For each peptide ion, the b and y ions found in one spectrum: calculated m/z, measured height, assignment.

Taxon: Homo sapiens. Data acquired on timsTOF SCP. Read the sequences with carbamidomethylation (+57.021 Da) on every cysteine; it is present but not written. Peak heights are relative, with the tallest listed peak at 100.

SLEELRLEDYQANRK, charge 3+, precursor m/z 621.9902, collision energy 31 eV
    201.123 | 16.4 [b2]
    308.680 | 24.6 [y5^2+]
    330.166 | 15.6 [b3]
    390.212 | 18.9 [y6^2+]
    417.257 | 24.5 [y3]
    447.725 | 18.3 [y7^2+]
    459.209 | 8.1 [b4]
    485.764 | 30.8 [b8^2+]
    488.294 | 3.4 [y4]
    616.353 | 14.6 [y5]
    624.809 | 13.0 [b10^2+]
    646.839 | 23.4 [y10^2+]
    703.381 | 29.0 [y11^2+]
    724.357 | 13.7 [b12^2+]
    728.394 | 16.7 [b6]
    767.902 | 21.8 [y12^2+]
    779.416 | 16.6 [y6]
    832.424 | 100.0 [y13^2+]
    841.478 | 14.2 [b7]
    859.429 | 17.6 [b14^2+]
    888.966 | 8.6 [y14^2+]
    894.443 | 28.1 [y7]
    970.520 | 11.7 [b8]
    1085.547 | 11.2 [b9]
    1136.569 | 12.6 [y9]
    1248.611 | 10.8 [b10]

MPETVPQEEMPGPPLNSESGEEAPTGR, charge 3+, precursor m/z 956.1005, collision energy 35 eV
    430.241 | 43.1 [y4]
    501.278 | 38.7 [y5]
    558.259 | 60.6 [b5]
    560.249 | 93.8 [y11^2+]
    630.321 | 75.6 [y6]
    759.363 | 54.4 [y7]
    770.866 | 100.0 [y15^2+]
    783.371 | 29.4 [b7]
    816.385 | 5.6 [y8]
    847.903 | 50.0 [y17^2+]
    903.417 | 49.4 [y9]
    1119.491 | 28.8 [y11]
    1155.021 | 80.6 [y22^2+]
    1172.496 | 17.5 [b10]
    1326.570 | 42.5 [b12]

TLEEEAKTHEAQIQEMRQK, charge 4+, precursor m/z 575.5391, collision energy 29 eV
    344.182 | 39.7 [b3]
    410.211 | 100.0 [y6^2+]
    630.822 | 47.2 [y10^2+]
    819.414 | 13.0 [y6]
    902.447 | 38.5 [b8]
    913.963 | 57.1 [y15^2+]

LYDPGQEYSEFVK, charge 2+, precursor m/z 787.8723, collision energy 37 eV
    246.181 | 57.9 [y2]
    277.155 | 61.4 [b2]
    392.182 | 100.0 [b3]
    393.250 | 40.6 [y3]
    546.256 | 60.4 [b5]
    609.324 | 32.5 [y5]
    674.314 | 37.6 [b6]
    772.388 | 55.3 [y6]
    901.430 | 18.8 [y7]
    966.420 | 23.4 [b8]
    1029.489 | 9.6 [y8]
    1086.510 | 35.0 [y9]
    1183.563 | 14.2 [y10]
    1298.590 | 10.2 [y11]

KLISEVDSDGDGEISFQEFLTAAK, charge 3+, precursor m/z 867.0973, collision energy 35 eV
    289.187 | 45.2 [y3]
    355.270 | 71.5 [b3]
    390.219 | 52.1 [y7^2+]
    390.235 | 51.6 [y4]
    454.248 | 74.2 [y8^2+]
    503.319 | 50.0 [y5]
    527.782 | 45.2 [y9^2+]
    571.298 | 47.9 [y10^2+]
    571.345 | 23.1 [b5]
    580.278 | 52.1 [b11^2+]
    608.788 | 47.3 [b12^2+]
    627.840 | 56.4 [y11^2+]
    650.387 | 46.8 [y6]
    670.413 | 37.6 [b6]
    673.310 | 73.6 [b13^2+]
    692.361 | 62.4 [y12^2+]
    729.852 | 31.2 [b14^2+]
    773.368 | 100.0 [b15^2+]
    778.386 | 51.6 [y14^2+]
    779.430 | 42.5 [y7]
    785.440 | 45.7 [b7]
    806.896 | 43.6 [y15^2+]
    872.472 | 36.0 [b8]
    907.488 | 22.0 [y8]
    1044.521 | 14.5 [b10]
    1054.557 | 45.7 [y9]
    1123.011 | 46.8 [y21^2+]
    1141.589 | 47.9 [y10]
    1159.548 | 24.2 [b11]
    1191.571 | 52.1 [b22^2+]
    1345.612 | 26.3 [b13]

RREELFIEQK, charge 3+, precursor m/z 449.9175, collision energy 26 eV
    275.171 | 7.4 [y2]
    286.151 | 23.6 [b4^2+]
    313.210 | 9.8 [b2]
    332.687 | 15.2 [y5^2+]
    342.693 | 8.2 [b5^2+]
    404.214 | 8.3 [y3]
    416.227 | 26.9 [b6^2+]
    442.252 | 5.3 [b3]
    472.769 | 26.3 [b7^2+]
    517.298 | 14.2 [y4]
    537.291 | 100.0 [b8^2+]
    571.295 | 5.9 [b4]
    601.320 | 14.3 [b9^2+]
    664.366 | 1.7 [y5]
    684.379 | 3.0 [b5]
    777.451 | 5.9 [y6]
    831.447 | 6.1 [b6]
    944.531 | 7.5 [b7]
    1073.574 | 5.4 [b8]

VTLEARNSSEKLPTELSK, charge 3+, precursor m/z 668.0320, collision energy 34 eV
    337.690 | 56.4 [y6^2+]
    394.232 | 53.7 [y7^2+]
    436.235 | 60.1 [b8^2+]
    458.279 | 100.0 [y8^2+]
    577.319 | 35.1 [y5]
    608.320 | 63.8 [b11^2+]
    664.862 | 47.3 [b12^2+]
    674.372 | 45.8 [y6]
    784.431 | 26.1 [b7]
    787.456 | 53.2 [y7]
    828.434 | 39.4 [b15^2+]
    844.944 | 42.6 [y15^2+]
    871.463 | 51.1 [b8]
    901.486 | 60.6 [y16^2+]
    952.010 | 62.3 [y17^2+]
    958.495 | 35.6 [b9]
    1087.538 | 13.8 [b10]

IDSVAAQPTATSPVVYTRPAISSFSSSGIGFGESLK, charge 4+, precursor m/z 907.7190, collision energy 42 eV
    229.118 | 62.3 [b2]
    260.197 | 65.0 [y2]
    316.150 | 51.0 [b3]
    347.229 | 51.8 [y3]
    415.219 | 74.8 [b4]
    486.256 | 100.0 [b5]
    533.293 | 35.7 [y5]
    541.280 | 65.7 [y11^2+]
    557.293 | 17.5 [b6]
    680.361 | 51.0 [y6]
    685.352 | 76.2 [b7]
    737.383 | 58.1 [y7]
    782.404 | 68.6 [b8]
    850.467 | 26.6 [y8]
    907.488 | 53.9 [y9]
    954.489 | 45.5 [b10]
    1055.537 | 58.7 [b11]
    1096.055 | 66.5 [y21^2+]
    1168.584 | 55.2 [y12]
    1423.732 | 6.3 [y28^2+]

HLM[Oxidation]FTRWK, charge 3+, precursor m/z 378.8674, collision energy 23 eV
    251.150 | 69.1 [b2]
    398.186 | 48.2 [b3]
    401.705 | 98.2 [b6^2+]
    489.293 | 66.4 [y3]
    494.745 | 93.7 [b7^2+]
    590.341 | 100.0 [y4]
    737.409 | 21.8 [y5]

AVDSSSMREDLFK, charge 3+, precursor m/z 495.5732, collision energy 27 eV
    294.181 | 25.9 [y2]
    407.265 | 25.6 [y3]
    556.774 | 25.6 [y9^2+]
    600.290 | 40.5 [y10^2+]
    651.335 | 33.0 [y5]
    657.803 | 100.0 [y11^2+]
    707.338 | 21.1 [y12^2+]
    1025.508 | 10.4 [y8]
    1112.541 | 16.1 [y9]

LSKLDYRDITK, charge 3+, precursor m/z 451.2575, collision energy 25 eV
    329.218 | 40.8 [b3]
    361.245 | 49.1 [y3]
    398.222 | 69.2 [y6^2+]
    442.302 | 58.6 [b4]
    476.271 | 27.8 [y4]
    496.264 | 60.4 [b8^2+]
    512.277 | 100.0 [y8^2+]
    557.329 | 49.7 [b5]
    576.325 | 94.1 [y9^2+]
    619.841 | 52.1 [y10^2+]
    795.436 | 49.1 [y6]
    1023.547 | 23.7 [y8]

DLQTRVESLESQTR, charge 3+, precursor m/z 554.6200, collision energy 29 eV
    404.225 | 85.0 [y3]
    602.818 | 100.0 [y10^2+]
    614.326 | 45.6 [b5]
    620.300 | 43.3 [y5]
    653.341 | 76.7 [y11^2+]
    693.847 | 53.3 [b12^2+]
    717.371 | 67.8 [y12^2+]
    733.384 | 34.4 [y6]
    842.437 | 21.1 [b7]
    929.469 | 42.2 [b8]